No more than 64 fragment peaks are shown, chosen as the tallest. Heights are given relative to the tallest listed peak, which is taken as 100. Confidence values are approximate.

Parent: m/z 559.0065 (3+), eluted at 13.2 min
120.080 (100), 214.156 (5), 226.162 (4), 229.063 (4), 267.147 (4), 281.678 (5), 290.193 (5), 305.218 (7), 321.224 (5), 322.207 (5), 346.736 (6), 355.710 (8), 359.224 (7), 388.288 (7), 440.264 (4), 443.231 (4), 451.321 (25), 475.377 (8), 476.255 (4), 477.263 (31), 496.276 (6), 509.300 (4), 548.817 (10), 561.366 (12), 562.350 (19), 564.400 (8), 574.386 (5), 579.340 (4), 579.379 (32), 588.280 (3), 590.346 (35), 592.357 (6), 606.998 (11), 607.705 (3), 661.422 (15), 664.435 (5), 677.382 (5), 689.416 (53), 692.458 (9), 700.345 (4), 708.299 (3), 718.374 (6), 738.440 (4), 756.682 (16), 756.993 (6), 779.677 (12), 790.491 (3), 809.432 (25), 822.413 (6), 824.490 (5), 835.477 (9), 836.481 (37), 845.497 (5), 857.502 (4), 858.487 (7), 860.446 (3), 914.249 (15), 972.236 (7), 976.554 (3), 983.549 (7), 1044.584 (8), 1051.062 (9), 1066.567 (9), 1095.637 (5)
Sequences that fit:
* (tmtpro)-GDIVFFLQK(tmtpro) [confident]
Molecular formula: C68[13C]14H129N13[15N]4O19 | Error: -1.5 ppm | Bonds covered: 7 of 8 | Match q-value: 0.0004 | Neutral mass: 1673.998 Da
Peaks accounted for: y1 451.321; y1^2+ 226.162; y2 579.379; y2^2+ 290.193; y3 692.458; y3^2+ 346.736; b2 477.263; b3 590.346; b4 689.416; b5 836.481; b6 983.549; y2-18 561.366; y2-17^2+ 281.678; a3 562.350; a4 661.422; imm F 120.080

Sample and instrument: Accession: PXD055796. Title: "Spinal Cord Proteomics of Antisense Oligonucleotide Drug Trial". This sample is of Homo sapiens origin. Sample conditions: run type: fraction series; material: spinal cord tissue; extract: high-pH reversed-phase peptide fraction; fraction: 28. Digestion: trypsin. For these measurements the instrument was Orbitrap Astral and fragmentation was done by HCD.